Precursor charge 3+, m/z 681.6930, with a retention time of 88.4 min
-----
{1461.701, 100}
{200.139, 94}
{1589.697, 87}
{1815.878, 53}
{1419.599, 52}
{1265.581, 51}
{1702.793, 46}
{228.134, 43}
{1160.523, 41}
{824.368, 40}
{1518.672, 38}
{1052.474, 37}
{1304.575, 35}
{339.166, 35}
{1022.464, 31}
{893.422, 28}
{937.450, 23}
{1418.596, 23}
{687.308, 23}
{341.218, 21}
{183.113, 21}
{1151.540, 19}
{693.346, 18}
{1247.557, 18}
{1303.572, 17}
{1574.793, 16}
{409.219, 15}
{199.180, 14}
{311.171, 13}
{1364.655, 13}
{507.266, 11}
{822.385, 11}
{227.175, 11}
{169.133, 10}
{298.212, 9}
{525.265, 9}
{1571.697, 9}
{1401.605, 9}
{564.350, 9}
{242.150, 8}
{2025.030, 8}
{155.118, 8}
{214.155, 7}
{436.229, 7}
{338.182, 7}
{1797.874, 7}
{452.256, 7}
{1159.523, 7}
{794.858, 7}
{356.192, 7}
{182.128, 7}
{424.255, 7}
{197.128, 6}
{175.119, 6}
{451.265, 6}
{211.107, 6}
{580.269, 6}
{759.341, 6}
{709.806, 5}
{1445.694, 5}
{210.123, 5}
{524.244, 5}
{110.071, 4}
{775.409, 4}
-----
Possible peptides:
1. QVQIIPVNVDLHYDYAR, probability 99%
PTMs: none
Theoretical neutral mass: 2042.0585 Da
Precursor error: -0.7 ppm
Matched intensity: 51%
Cleavages seen: 14 of 16
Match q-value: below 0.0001
Residues the ladder does not order: Q1-V2, Y15-A16
Fragment ions:
1461.701	y12
200.139	a2
1265.581	y10
228.134	b2
824.368	y6
1052.474	y8
339.166	b3-17
937.450	y7
687.308	y5
341.218	int(VQI)
1151.540	y9
1574.793	y13
409.219	y3
199.180	int(II-28)
311.171	int(PVN)
1364.655	y11
227.175	int(II)
169.133	int(PV-28)
525.265	int(PVNVD)
564.350	b5-18
242.150	int(QI)
214.155	int(QI-28)
338.182	b3-18
356.192	b3
424.255	int(IPVN)
197.128	int(PV)
175.119	y1
451.265	b4-18
211.107	b2-17
210.123	b2-18
524.244	y4
110.071	H immonium

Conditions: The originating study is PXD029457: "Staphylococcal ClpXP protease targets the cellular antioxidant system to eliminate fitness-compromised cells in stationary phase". Organism: Staphylococcus aureus. Protein digestion was performed with trypsin. The measurements were made on Orbitrap Fusion Lumos.